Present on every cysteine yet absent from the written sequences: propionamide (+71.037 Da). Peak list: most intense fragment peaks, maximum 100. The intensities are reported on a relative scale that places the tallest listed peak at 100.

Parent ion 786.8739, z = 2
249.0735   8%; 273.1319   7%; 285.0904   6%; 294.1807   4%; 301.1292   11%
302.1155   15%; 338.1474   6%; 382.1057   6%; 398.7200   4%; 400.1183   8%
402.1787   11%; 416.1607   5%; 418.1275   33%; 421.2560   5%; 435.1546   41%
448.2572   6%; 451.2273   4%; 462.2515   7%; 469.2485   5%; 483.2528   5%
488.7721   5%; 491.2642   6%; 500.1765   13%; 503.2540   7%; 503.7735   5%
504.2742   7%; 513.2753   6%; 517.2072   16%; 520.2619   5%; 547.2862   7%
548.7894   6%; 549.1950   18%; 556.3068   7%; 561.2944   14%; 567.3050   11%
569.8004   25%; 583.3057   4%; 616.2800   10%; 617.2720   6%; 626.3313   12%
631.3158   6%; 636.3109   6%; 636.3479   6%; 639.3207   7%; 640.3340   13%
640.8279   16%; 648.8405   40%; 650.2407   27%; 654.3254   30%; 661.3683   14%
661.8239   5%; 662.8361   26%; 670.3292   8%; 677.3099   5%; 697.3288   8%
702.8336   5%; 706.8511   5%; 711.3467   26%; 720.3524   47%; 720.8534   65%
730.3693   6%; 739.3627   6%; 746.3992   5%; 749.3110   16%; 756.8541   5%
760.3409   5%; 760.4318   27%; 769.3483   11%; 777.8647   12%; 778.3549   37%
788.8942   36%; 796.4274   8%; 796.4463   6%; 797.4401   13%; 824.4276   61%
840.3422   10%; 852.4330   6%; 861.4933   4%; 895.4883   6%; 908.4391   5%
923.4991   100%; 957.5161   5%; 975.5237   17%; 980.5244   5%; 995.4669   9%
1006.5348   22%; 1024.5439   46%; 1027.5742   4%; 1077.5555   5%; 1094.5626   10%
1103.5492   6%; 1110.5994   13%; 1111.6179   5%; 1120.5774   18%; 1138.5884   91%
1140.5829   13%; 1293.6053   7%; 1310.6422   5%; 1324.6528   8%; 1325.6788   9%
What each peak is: b8 923.4991, b10 1138.5884, b12^2 isotope 720.8534, b12^2 720.3524, b9 1024.5439, y3 435.1546, parent-17^2 778.3549, b11-17^2 654.3254, y5 650.2407, b11^2 662.8361, b12-18^2 711.3467, b10^2 569.8004, b9-18 1006.5348, b10-18 1120.5774, y4 549.1950, internal-TNWD 517.2072, internal-WD 302.1155, b10-17^2 561.2944, a10 1110.5994, parent-18^2 777.8647, internal-NW 301.1292, internal-TNW 402.1787, b6 697.3288, b11 1324.6528, y2 249.0735, b4 503.2540, b8^2 462.2515, b9-18^2 503.7735, internal-HGII 421.2560
Call: YPIEHGIITNWDD
Reliability: 99%
Alternatives: nothing close
PTMs: none | Precursor mass error: +4.8 ppm | Bonds covered: 7 of 12 | Observed mass: 1571.733 Da | Peptide ends: one end was not made by the enzyme

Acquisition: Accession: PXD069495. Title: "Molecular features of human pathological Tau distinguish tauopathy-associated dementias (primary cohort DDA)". organism=Homo sapiens. Sample details: material: cerebral cortex; clinical group: chronic traumatic encephalopathy; extract: sarkosyl-insoluble fraction. Peptides were produced with trypsin as the protease. Spectra were acquired on timsTOF Pro.